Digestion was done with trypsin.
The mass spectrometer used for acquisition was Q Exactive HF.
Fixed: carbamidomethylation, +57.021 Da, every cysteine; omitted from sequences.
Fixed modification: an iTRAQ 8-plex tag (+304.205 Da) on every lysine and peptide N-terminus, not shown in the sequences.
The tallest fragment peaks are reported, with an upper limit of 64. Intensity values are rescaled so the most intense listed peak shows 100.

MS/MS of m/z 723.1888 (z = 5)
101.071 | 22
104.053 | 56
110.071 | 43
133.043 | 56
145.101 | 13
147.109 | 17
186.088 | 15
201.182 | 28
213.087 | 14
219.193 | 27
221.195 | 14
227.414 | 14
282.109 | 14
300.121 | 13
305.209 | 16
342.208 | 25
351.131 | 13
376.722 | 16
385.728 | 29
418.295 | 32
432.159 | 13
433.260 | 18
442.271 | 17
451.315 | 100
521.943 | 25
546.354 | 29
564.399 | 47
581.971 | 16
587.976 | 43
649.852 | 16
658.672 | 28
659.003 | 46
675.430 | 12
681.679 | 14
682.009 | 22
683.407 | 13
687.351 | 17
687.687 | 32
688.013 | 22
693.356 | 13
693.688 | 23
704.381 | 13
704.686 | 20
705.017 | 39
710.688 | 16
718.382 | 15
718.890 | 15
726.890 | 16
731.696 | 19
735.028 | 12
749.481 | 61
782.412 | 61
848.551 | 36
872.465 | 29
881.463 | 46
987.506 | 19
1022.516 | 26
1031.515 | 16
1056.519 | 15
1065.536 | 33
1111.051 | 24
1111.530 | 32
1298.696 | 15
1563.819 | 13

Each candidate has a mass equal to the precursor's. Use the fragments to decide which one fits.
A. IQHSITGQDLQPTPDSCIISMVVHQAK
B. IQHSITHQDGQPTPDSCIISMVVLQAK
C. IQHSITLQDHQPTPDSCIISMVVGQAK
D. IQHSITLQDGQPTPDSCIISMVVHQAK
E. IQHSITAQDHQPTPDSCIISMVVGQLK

E. b and y ions that find a matching peak: 8 for A, 8 for B, 8 for C, 8 for D and 23 for E.

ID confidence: 0.99
Peak identities:
mz,ion
101.071,imm Q
104.053,imm M
110.071,imm H
133.043,imm C(cam)
186.088,internal-GQ
213.087,internal-PD
282.109,internal-PDS-H2O
300.121,internal-PDS
342.208,b3^2+
376.722,b4-H2O^2+
385.728,b4^2+
418.295,b1
433.260,b5-H2O^2+
442.271,b5^2+
451.315,y1
521.943,b11^3+
546.354,b2
564.399,y2
587.976,b13^3+
649.852,b9^2+
658.672,b15^3+
659.003,b15^3+ isotope
675.430,y3-NH3
683.407,b3
687.687,b16^3+
718.382,b10^2+
718.890,b10^2+ isotope
749.481,y4
782.412,b11^2+
848.551,y5
872.465,b13-H2O^2+
881.463,b13^2+
987.506,b15^2+
1022.516,b16-NH3^2+
1065.536,y26^3+
1111.051,b17^2+
1298.696,b9
1563.819,b11